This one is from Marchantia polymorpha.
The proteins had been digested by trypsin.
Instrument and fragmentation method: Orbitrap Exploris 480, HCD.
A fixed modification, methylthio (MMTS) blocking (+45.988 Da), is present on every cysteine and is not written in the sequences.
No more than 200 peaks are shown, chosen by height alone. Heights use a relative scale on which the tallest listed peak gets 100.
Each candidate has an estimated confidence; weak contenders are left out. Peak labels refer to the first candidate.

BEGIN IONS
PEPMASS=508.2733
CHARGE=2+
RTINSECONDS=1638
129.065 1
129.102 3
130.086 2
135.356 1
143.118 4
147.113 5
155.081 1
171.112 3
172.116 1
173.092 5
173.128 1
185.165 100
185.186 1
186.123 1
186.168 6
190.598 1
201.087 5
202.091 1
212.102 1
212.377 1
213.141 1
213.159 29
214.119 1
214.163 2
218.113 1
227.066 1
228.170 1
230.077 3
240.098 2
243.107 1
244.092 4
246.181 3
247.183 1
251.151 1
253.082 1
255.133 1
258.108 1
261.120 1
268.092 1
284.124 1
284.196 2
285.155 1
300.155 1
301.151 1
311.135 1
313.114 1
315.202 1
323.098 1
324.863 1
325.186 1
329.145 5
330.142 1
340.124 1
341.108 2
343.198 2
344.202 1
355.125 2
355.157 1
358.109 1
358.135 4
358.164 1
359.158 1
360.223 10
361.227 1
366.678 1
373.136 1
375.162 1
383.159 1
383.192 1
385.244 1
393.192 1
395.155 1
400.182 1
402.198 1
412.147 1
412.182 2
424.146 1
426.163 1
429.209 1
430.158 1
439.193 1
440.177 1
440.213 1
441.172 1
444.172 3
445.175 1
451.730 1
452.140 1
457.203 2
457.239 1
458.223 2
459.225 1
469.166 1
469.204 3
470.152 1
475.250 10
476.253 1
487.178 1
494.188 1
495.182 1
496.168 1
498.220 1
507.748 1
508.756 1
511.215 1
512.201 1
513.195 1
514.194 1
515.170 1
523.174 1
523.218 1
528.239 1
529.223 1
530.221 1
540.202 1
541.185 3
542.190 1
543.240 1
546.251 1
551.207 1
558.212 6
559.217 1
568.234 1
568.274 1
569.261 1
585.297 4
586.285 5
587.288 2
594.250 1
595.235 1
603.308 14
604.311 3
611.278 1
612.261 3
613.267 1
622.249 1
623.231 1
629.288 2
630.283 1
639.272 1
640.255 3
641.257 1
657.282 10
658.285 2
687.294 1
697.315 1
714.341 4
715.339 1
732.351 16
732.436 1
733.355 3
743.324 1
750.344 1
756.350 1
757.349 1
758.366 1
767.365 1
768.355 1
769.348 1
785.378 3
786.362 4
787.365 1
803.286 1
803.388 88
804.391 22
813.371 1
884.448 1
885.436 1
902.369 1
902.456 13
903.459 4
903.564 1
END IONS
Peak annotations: 129.102 = y1-H2O, 130.086 = y1-NH3, 143.118 = internal VA-CO, 147.113 = y1, 171.112 = internal VA, 172.116 = internal VA isotope, 173.092 = internal AE-CO, 185.165 = a2, 186.123 = internal NV-CO, 186.168 = a2 isotope, 201.087 = internal AE, 202.091 = internal AE isotope, 213.159 = b2, 214.119 = internal NV, 214.163 = b2 isotope, 228.170 = y2-H2O, 230.077 = internal DN, 240.098 = internal EQ-H2O, 244.092 = internal QD, 246.181 = y2, 247.183 = y2 isotope, 258.108 = internal EQ, 284.196 = b3, 300.155 = internal VAE, 311.135 = internal AEQ-H2O, 329.145 = internal AEQ, 343.198 = y3-NH3, 344.202 = y3-NH3 isotope, 355.125 = internal EQD-H2O, 358.135 = internal QDN, 358.164 = y6-NH3^2+, 360.223 = y3, 361.227 = y3 isotope, 366.678 = y6^2+, 373.136 = internal EQD, 393.192 = y7-H2O^2+, 402.198 = y7^2+, 444.172 = internal AEQD, 445.175 = internal AEQD isotope, 451.730 = y8^2+, 457.203 = internal QDNV, 457.239 = y4-H2O, 458.223 = y4-NH3, 459.225 = y4-NH3 isotope, 475.250 = y4, 476.253 = y4 isotope, 487.178 = internal EQDN, 585.297 = y5-H2O, 586.285 = y5-NH3, 587.288 = y5-NH3 isotope, 603.308 = y5, 604.311 = y5 isotope, 714.341 = y6-H2O, 715.339 = y6-H2O isotope, 732.351 = y6, 733.355 = y6 isotope, 785.378 = y7-H2O, 786.362 = y7-NH3, 787.365 = y7-NH3 isotope, 803.388 = y7, 804.391 = y7 isotope, 884.448 = y8-H2O, 885.436 = y8-NH3, 902.456 = y8, 903.459 = y8 isotope
Sequence: LVAEQDNVK, probability 0.99
PTMs: none; Matched intensity: 82%; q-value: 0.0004; Neutral mass: 1014.532 Da; Order not fixed by the main ion series: none